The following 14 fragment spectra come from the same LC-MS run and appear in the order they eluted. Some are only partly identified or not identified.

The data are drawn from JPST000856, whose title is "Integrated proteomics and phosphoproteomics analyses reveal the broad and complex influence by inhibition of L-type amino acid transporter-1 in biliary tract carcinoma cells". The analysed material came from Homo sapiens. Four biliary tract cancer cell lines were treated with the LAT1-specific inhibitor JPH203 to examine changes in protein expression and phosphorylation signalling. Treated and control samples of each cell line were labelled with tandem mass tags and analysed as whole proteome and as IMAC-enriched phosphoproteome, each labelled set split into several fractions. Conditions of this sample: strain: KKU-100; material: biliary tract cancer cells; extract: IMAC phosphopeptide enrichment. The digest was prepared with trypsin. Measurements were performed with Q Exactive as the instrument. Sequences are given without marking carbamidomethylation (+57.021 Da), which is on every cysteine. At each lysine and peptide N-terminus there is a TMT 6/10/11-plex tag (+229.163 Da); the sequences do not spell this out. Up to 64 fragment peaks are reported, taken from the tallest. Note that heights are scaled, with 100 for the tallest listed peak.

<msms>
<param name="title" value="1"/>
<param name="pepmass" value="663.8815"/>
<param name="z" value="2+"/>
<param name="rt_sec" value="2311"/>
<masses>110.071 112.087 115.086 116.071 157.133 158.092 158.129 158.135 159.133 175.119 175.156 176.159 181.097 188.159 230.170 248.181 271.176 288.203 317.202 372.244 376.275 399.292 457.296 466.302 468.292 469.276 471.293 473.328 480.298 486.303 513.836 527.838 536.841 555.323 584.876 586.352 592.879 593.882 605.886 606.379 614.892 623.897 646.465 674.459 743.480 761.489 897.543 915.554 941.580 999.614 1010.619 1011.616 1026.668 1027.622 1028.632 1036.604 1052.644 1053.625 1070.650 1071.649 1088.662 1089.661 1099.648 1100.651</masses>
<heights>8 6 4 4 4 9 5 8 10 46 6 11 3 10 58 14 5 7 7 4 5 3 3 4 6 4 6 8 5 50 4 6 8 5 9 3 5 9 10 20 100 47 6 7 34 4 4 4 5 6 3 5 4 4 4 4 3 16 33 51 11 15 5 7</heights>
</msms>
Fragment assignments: parent-H3PO4++ 614.89 | intact tag 230.17 | y4 486.30 | y1 175.12 | b3-H3PO4 743.48 | y1-NH3 158.09 | b2 674.46 | y2 288.20 | b1 317.20 | a2 646.47 | b5-H3PO4++ 471.29 | immonium R-NH3 112.09 | b6-H3PO4++ 527.84 | y4-H2O 468.29 | y2-NH3 271.18 | b5-H3PO4 941.58 | y5-H3PO4 555.32 | y4-NH3 469.28
Candidate: SKS[+79.9663]PTLR, probability 0.99
Modified residues: phosphorylation on S3 | Calculated monoisotopic mass: 1325.7474 Da | Error: +0.8 ppm | From protein: Serine/threonine-protein kinase PRP4 homolog (PRP4K, Q13523) | Protein's organism: Homo sapiens

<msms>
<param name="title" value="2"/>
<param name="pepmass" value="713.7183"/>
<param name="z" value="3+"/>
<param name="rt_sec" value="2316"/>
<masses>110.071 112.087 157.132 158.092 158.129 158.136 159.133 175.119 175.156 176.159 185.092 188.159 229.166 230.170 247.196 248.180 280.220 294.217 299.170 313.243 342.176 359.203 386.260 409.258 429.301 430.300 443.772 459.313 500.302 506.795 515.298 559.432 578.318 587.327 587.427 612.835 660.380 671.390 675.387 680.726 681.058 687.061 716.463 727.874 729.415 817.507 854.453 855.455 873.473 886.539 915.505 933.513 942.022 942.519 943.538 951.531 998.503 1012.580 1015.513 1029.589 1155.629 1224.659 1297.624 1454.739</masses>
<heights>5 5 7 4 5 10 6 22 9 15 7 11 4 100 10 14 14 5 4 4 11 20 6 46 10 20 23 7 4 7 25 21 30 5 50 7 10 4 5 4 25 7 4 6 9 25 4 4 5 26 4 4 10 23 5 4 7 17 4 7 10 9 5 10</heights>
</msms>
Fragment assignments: intact tag 230.17 | b1 587.43 | y5++ 409.26 | y9-H3PO4++ 578.32 | b4 886.54 | y7++ 515.30 | parent-H3PO4+++ 681.06 | y5 817.51 | b4++ 443.77 | y1 175.12 | a1 559.43 | y3 359.20 | b6-H3PO4 1012.58 | y3-NH3 342.18 | y12-H3PO4 1454.74 | y9-H3PO4 1155.63 | b8-H3PO4 1224.66 | internal TK 459.31 | y7 1029.59 | internal PS 185.09 | b8-H3PO4++ 612.84 | b6-H3PO4++ 506.80 | b3++ 386.26 | y12-H3PO4++ 727.87 | b1++ 294.22 | immonium R-NH3 112.09 | y1-NH3 158.09 | y6-NH3 915.51 | y4 716.46 | internal PDTK 671.39
Candidate: KPSDGS[+79.9663]PDTKPSR, probability 0.99
Modified residues: phosphorylation on S6 | Calculated monoisotopic mass: 2138.1341 Da | Error: -0.5 ppm | From protein: Proline-rich protein PRCC (PRCC, Q92733) | Protein's organism: Homo sapiens

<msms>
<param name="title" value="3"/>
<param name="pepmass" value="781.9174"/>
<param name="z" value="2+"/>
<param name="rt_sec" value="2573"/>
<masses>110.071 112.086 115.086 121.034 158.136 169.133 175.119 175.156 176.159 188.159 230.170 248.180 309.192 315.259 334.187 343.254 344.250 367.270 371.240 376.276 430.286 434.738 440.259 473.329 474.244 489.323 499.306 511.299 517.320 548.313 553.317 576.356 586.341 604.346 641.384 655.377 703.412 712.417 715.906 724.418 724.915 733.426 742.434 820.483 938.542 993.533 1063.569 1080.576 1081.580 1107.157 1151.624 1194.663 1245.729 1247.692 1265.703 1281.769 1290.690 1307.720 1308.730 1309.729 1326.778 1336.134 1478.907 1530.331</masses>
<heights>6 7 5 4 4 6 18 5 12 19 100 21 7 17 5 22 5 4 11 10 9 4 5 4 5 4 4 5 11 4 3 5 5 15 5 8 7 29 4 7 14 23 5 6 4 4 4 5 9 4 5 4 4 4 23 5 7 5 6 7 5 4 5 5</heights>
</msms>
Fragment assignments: intact tag 230.17 | b1 343.25 | y1 175.12 | a1 315.26 | b4 604.35 | y3 371.24 | b3 517.32 | b2 430.29 | immonium R-NH3 112.09 | a4 576.36 | b4-H2O 586.34 | y4-H3PO4 440.26 | y5-H3PO4 511.30 | a3 489.32 | b3-H2O 499.31
Candidate: LSSSPPRAS[+79.9663]PVR, probability 0.99
Modified residues: phosphorylation on S9 | Calculated monoisotopic mass: 1561.8180 Da | Error: +1.4 ppm | From protein: Ubiquitin carboxyl-terminal hydrolase 20 (USP20, Q9Y2K6) | Protein's organism: Homo sapiens

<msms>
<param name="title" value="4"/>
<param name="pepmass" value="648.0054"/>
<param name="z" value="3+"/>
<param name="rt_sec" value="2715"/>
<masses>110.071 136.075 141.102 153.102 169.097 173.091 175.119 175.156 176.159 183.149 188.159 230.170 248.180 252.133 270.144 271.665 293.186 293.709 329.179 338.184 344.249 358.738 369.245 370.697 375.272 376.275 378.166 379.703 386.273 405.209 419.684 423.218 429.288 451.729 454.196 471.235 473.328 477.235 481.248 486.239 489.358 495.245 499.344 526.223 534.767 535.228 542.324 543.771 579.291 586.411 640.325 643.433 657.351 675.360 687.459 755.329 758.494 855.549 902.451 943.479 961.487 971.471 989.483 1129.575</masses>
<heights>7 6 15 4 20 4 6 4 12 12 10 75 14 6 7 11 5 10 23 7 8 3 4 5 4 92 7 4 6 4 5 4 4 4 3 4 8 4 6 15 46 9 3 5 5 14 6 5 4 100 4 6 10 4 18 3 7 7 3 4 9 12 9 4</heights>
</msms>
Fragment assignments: y3 586.41 | y1 376.28 | intact tag 230.17 | y2 489.36 | b4-H3PO4++ 329.18 | internal PA 169.10 | y4 687.46 | internal PA-CO 141.10 | b8-H2O++ 535.23 | b3-H3PO4++ 271.67 | b4-H3PO4 657.35 | y3++ 293.71 | b8-H3PO4 989.48 | b8-H3PO4++ 495.25 | y6 855.55 | y5 758.49 | internal PAT 270.14 | b4++ 378.17 | internal PAT-H2O 252.13 | b1 386.27 | b3-H3PO4 542.32 | b9-H3PO4++ 543.77 | b5-H2O++ 419.68 | internal AT 173.09 | b10-H3PO4++ 579.29 | b7-H3PO4++ 451.73 | b5-H3PO4++ 379.70 | b6-H3PO4++ 423.22 | b4 755.33 | b7-H3PO4 902.45
Candidate: RSS[+79.9663]DTSGSPATPLK, probability 0.50 / RS[+79.9663]SDTSGSPATPLK, probability 0.45
The peaks do not settle the modification site.
From protein: Amyloid beta A4 precursor protein-binding family B member 1-interacting protein (APBB1IP, Q7Z5R6) | Protein's organism: Homo sapiens

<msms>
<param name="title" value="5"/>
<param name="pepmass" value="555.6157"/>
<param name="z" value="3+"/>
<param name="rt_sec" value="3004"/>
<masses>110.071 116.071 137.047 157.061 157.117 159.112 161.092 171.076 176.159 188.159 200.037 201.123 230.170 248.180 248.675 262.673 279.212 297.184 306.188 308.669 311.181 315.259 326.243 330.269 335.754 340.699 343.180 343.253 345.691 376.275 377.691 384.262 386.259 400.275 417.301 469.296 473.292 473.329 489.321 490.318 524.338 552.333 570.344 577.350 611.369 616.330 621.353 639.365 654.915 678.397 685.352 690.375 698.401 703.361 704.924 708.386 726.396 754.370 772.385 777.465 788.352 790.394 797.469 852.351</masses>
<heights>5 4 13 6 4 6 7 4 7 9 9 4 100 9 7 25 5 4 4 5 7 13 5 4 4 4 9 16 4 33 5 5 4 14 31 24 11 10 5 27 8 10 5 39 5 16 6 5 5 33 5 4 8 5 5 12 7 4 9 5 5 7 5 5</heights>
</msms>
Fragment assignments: intact tag 230.17 | y3 577.35 | y1 376.28 | y4 678.40 | y2 490.32 | b3-H3PO4 469.30 | b1 343.25 | b4-H3PO4 616.33 | b2 400.28 | a1 315.26 | y2-NH3 473.29 | b6-H3PO4 790.39 | b5-H3PO4 703.36 | y5 777.47
Candidate: IGS[+79.9663]M[+15.9949]SSVTSNK, probability 0.95
Modified residues: phosphorylation on S3 and oxidation on M4 | Calculated monoisotopic mass: 1663.8258 Da | Error: -0.3 ppm | From protein: Protein ITPRID2 (ITPRID2, P28290) | Protein's organism: Homo sapiens

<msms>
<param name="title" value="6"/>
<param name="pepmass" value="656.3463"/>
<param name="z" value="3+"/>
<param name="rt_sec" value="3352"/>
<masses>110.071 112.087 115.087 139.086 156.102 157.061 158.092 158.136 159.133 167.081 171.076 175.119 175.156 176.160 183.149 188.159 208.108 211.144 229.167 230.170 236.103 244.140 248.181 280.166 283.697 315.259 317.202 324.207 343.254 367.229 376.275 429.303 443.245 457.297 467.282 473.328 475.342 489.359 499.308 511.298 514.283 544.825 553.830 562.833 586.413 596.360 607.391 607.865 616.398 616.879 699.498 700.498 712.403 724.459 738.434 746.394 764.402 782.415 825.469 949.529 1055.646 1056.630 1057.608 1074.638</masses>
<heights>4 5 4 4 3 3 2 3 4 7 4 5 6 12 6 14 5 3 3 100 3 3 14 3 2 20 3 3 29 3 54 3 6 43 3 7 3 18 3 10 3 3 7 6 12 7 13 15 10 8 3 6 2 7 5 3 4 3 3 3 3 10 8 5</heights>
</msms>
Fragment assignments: intact tag 230.17 | y1 376.28 | b2 457.30 | b1 343.25 | a1 315.26 | y2 489.36 | y3 586.41 | b5 738.43 | a2 429.30 | b6 825.47
Candidate: INPPSSGGTSSS[+79.9663]PIK, probability 0.55 / INPPSSGGTSS[+79.9663]SPIK, probability 0.20 / INPPSSGGTS[+79.9663]SSPIK, probability 0.15 / INPPSSGGT[+79.9663]SSSPIK, probability 0.10
The peaks do not settle the modification site.
From protein: POU domain, class 2, transcription factor 1 (POU2F1, P14859) | Protein's organism: Homo sapiens

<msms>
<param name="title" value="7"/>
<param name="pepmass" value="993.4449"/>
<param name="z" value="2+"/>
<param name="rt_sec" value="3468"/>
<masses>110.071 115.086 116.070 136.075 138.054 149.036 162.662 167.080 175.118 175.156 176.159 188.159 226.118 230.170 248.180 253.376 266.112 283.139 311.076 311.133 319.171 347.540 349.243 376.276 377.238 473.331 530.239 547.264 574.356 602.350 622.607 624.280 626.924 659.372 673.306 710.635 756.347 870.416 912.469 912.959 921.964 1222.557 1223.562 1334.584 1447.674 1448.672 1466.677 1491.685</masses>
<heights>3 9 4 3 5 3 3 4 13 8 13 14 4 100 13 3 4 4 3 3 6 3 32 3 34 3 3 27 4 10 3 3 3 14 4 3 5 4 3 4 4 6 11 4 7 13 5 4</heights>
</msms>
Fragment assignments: intact tag 230.17 | b1 377.24 | a1 349.24 | y5 547.26 | b4 659.37 | y1 175.12 | b3 602.35 | y3 319.17 | a3 574.36 | internal PQG 283.14 | y7-H3PO4 673.31 | y5-NH3 530.24
Candidate: FPQGPPSQM[+15.9949]GS[+79.9663]PMGSR, probability 0.90
Modified residues: oxidation on M9 and phosphorylation on S11 | Calculated monoisotopic mass: 1984.8739 Da | Error: +0.7 ppm | From protein: Paraspeckle component 1 (PSPC1, Q8WXF1) | Protein's organism: Homo sapiens

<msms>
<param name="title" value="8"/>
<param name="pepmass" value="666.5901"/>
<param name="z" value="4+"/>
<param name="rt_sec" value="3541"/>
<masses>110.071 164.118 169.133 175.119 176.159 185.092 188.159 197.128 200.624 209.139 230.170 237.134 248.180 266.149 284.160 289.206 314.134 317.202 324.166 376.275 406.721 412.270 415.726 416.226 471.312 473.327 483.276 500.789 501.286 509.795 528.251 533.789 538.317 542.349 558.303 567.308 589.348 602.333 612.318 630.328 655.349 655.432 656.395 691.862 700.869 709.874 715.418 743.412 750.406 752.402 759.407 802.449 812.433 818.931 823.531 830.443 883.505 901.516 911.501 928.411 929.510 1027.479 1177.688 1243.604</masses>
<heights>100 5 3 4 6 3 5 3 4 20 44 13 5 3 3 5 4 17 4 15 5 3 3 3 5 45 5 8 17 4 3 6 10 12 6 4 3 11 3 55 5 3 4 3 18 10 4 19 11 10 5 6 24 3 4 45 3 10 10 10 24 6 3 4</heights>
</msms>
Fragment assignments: immonium H 110.07 | b4 630.33 | y2 473.33 | b6 830.44 | intact tag 230.17 | b6-H2O 812.43 | b7 929.51 | internal VH-CO 209.14 | b5 743.41 | y11-H3PO4++ 700.87 | b3 501.29 | b1 317.20 | y1 376.28 | internal VH 237.13 | y3-H3PO4 542.35 | y12-H3PO4++ 750.41 | a4 602.33 | b7-H2O 911.50 | a7 901.52 | y7-H3PO4++ 500.79 | b8++ 533.79 | a6 802.45 | y8-H3PO4++ 558.30 | a1 289.21 | b3-H2O 483.28 | y4-H3PO4 656.40 | a5 715.42 | internal PSE 314.13 | internal SVH 324.17 | y13-H3PO4++ 818.93 | internal PS 185.09 | b4-H2O 612.32
Candidate: SPSEISVHVGIDDTSRNS[+79.9663]PK, probability 0.95
Modified residues: phosphorylation on S18 | Calculated monoisotopic mass: 2662.3369 Da | Error: -2.1 ppm | From protein: Copper-transporting ATPase 1 (ATP7A, Q04656) | Protein's organism: Homo sapiens

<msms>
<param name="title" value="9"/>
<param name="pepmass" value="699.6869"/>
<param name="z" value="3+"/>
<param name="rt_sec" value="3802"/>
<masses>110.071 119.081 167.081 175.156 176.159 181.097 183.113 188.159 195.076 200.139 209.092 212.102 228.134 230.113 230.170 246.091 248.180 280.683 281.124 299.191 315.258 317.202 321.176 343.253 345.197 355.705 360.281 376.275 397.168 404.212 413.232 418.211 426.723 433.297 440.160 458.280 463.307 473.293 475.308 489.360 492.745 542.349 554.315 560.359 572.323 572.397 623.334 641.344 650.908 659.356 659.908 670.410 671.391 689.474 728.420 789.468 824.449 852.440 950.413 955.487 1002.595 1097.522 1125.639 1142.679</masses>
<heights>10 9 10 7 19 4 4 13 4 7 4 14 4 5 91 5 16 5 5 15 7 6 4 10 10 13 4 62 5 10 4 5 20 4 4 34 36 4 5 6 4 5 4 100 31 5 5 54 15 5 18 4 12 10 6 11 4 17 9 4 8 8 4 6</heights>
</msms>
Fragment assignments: y3 560.36 | intact tag 230.17 | y1 376.28 | b4-H3PO4 641.34 | y2 463.31 | b2 458.28 | b3 572.32 | b6-H3PO4 852.44 | internal PN 212.10 | y4-NH3 671.39 | y5 789.47 | b1 343.25 | b6 950.41 | b8-H3PO4 1097.52 | internal NI-CO 200.14 | a1 315.26 | internal TQ 230.11 | internal NM 246.09 | y3++ 280.68 | y3-H2O 542.35 | internal NI 228.13 | b3-H2O 554.32 | y4-H2O 670.41
Candidate: LDNS[+79.9663]PNMNITQPSK, probability 0.99
Modified residues: phosphorylation on S4 | Calculated monoisotopic mass: 2096.0379 Da | Error: +0.5 ppm | From protein: Nuclear receptor coactivator 3 (NCOA3, Q9Y6Q9) | Protein's organism: Homo sapiens

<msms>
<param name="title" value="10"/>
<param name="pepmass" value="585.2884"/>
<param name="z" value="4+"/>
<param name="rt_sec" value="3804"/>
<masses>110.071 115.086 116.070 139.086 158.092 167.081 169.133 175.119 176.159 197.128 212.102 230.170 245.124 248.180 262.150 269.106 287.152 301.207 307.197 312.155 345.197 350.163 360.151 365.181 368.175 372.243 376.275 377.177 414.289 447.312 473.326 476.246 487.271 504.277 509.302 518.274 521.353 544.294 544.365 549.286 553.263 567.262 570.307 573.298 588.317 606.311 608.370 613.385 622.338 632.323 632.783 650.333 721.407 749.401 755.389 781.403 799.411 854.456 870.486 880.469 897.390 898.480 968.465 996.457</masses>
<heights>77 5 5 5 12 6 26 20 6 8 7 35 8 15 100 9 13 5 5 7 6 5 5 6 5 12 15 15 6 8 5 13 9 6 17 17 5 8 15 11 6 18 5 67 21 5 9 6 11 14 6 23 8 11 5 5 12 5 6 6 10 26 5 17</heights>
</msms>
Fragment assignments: y2 262.15 | immonium H 110.07 | y5 573.30 | intact tag 230.17 | b7-H3PO4 898.48 | internal PV-CO 169.13 | b4-H3PO4 588.32 | y1 175.12 | b8++ 567.26 | b8-H3PO4++ 518.27 | b7 996.46 | y3 377.18 | y4 476.25 | y5++ 287.15 | y1-NH3 158.09 | b6-H3PO4 799.41 | b6 897.39 | b3-H2O 487.27 | internal HM 269.11 | y2-NH3 245.12 | internal PV 197.13 | internal PN 212.10 | internal PVD 312.16 | b9++ 632.78 | internal VHM 368.18 | a7 968.47 | y3-NH3 360.15
Candidate: STST[+79.9663]PNVHMVSTTLPVDSR, probability 0.35 / S[+79.9663]TSTPNVHMVSTTLPVDSR, probability 0.20 / STS[+79.9663]TPNVHMVSTTLPVDSR, probability 0.20 / ST[+79.9663]STPNVHMVSTTLPVDSR, probability 0.20
The peaks do not settle the modification site.
From protein: RAF proto-oncogene serine/threonine-protein kinase (RAF1, P04049) | Protein's organism: Homo sapiens

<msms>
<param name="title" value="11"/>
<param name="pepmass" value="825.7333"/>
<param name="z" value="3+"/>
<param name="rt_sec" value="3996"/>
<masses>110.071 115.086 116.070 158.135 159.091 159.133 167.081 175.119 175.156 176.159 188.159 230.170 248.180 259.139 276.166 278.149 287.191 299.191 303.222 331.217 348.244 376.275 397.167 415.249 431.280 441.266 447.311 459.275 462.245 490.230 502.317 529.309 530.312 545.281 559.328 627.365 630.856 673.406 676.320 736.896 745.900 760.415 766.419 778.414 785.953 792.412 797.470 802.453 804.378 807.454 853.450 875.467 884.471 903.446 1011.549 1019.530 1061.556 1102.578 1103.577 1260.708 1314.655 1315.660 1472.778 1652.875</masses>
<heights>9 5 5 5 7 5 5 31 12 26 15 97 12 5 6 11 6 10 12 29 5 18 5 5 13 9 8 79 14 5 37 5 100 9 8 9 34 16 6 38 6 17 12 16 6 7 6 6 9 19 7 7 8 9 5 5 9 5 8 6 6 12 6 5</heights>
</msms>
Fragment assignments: b3 530.31 | intact tag 230.17 | b2 459.28 | y10-H3PO4++ 736.90 | a3 502.32 | y8-H3PO4++ 630.86 | y1 175.12 | b1 331.22 | b6-H3PO4 807.45 | b10-H2O++ 778.41 | y3 462.25 | a2 431.28 | a1 303.22 | y7-H3PO4 903.45 | y4-H3PO4 545.28 | b2-H2O 441.27 | y6-H3PO4 804.38 | b4 627.37 | immonium W 159.09 | internal PDKVQ 797.47 | y5-H3PO4 676.32 | y2 276.17 | y10-H3PO4 1472.78 | y8-H3PO4 1260.71 | y2-NH3 259.14 | b8-H3PO4 1019.53
Candidate: TQAPPT[+79.9663]PDKVQMT[+79.9663]WTR, probability 0.99
Modified residues: phosphorylation on T6 and phosphorylation on T13 | Calculated monoisotopic mass: 2474.1836 Da | Error: -2.2 ppm | From protein: Solute carrier family 12 member 7 (SLC12A7, Q9Y666) | Protein's organism: Homo sapiens

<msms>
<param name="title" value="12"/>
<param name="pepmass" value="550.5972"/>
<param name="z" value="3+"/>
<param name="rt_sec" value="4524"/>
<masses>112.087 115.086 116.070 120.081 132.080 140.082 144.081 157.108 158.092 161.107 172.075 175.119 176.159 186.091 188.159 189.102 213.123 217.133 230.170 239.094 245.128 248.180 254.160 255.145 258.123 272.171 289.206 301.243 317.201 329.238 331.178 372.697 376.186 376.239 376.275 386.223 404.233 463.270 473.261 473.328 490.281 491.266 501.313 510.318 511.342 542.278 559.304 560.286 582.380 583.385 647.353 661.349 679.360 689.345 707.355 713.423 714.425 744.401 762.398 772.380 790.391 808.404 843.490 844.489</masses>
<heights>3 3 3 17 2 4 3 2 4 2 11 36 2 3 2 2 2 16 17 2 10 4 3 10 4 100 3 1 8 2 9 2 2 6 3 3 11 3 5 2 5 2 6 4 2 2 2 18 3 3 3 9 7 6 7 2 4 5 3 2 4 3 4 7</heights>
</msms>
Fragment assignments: y2 272.17 | y1 175.12 | b4-H2O 560.29 | intact tag 230.17 | immonium F 120.08 | internal PF-CO 217.13 | b2 404.23 | internal PF 245.13 | y2-NH3 255.15 | b1 317.20 | b5-H2O 707.36 | a2 376.24 | y6 744.40 | y1-NH3 158.09 | b2-H2O 386.22 | a1 289.21 | y2-H2O 254.16 | a3 463.27 | immonium R-NH3 112.09 | y5 647.35 | b6-H3PO4 808.40 | b3 491.27 | y1-H2O 157.11 | internal FID 376.19
Candidate: SSSSFT[+79.9663]PFIDPR, probability 0.65 / SSSS[+79.9663]FTPFIDPR, probability 0.30
The peaks do not settle the modification site.
From protein: Mitogen-activated protein kinase kinase kinase kinase 4 (MAP4K4, O95819) | Protein's organism: Homo sapiens

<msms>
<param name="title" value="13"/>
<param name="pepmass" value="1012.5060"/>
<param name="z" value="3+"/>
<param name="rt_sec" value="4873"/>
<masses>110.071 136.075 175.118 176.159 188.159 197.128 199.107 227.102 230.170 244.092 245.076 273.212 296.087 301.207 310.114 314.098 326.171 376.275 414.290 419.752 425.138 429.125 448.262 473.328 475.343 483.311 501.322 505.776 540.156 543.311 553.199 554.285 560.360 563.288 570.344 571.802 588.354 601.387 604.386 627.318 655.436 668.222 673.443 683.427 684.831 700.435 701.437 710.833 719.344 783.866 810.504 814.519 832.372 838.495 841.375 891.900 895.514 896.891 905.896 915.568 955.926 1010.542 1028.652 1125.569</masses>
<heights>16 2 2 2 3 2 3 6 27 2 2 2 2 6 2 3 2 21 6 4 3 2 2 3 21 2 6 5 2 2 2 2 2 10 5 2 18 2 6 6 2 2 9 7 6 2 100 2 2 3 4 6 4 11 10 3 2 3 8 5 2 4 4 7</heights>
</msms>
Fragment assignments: b5 701.44 | intact tag 230.17 | y1 376.28 | y2 475.34 | b4 588.35 | immonium H 110.07 | b6 838.50 | b9++ 563.29 | b14-H3PO4++ 841.38 | a5 673.44 | b15-H3PO4++ 905.90 | b9 1125.57 | b5-H2O 683.43 | b2 414.29 | internal PE 227.10 | b10++ 627.32 | y5 814.52 | b1 301.21 | y3 604.39 | b11++ 684.83 | b3 501.32 | y6 915.57 | b8++ 505.78 | b4-H2O 570.34 | a6 810.50 | b8 1010.54 | y7 1028.65 | b6++ 419.75 | internal HGDD 425.14 | b13-H3PO4++ 783.87 | a3 473.33 | internal PE-CO 199.11 | internal ED 245.08 | a4 560.36 | b12-H3PO4++ 719.34 | internal DQ 244.09 | b7 895.51 | a1 273.21 | internal PEV 326.17 | b9-H2O++ 554.29 | internal HGD 310.11 | b7++ 448.26 | b3-H2O 483.31
Candidate: ALSSLHGDDQDS[+79.9663]EDEVLTIPEVK, probability 0.90
Modified residues: phosphorylation on S12 | Calculated monoisotopic mass: 3034.4790 Da | Error: +5.7 ppm | From protein: Cation-independent mannose-6-phosphate receptor (IGF2R, P11717) | Protein's organism: Homo sapiens

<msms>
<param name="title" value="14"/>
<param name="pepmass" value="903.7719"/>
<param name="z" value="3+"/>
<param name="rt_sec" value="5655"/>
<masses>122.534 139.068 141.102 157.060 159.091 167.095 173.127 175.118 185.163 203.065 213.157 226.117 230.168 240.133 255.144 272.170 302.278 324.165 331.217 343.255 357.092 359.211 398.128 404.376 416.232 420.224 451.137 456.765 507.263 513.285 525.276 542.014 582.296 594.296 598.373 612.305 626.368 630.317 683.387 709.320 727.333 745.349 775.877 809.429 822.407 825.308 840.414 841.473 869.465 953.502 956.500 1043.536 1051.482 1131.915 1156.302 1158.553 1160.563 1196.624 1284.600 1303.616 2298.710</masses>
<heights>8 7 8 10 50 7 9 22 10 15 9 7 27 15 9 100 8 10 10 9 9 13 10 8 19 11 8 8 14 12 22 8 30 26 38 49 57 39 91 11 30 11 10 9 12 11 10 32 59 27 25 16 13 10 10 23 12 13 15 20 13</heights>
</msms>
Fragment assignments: y2 272.17 | b5 683.39 | b6 869.47 | b4 626.37 | immonium W 159.09 | y6-H3PO4 612.31 | a4 598.37 | a6 841.47 | y7-H3PO4 727.33 | intact tag 230.17 | y9-H3PO4 953.50 | b7 956.50 | b9 1158.55 | y1 175.12 | y5-H3PO4 525.28 | b2 416.23 | b8 1043.54 | b11-H2O 1284.60 | internal SD 203.07 | y12-H3PO4 1196.62 | y9 1051.48 | b1 359.21 | b3 513.29 | y7 825.31 | y8-H3PO4 840.41 | a1 331.22 | internal VL-CO 185.16 | internal VL 213.16 | y2-NH3 255.14
Candidate: EGPLGWSSDGSLGSVLLDSPSS[+79.9663]PR, probability 0.80 / EGPLGWSSDGSLGSVLLDSPS[+79.9663]SPR, probability 0.10
The peaks do not settle the modification site.
From protein: LIM domain-containing protein 1 (LIMD1, Q9UGP4) | Protein's organism: Homo sapiens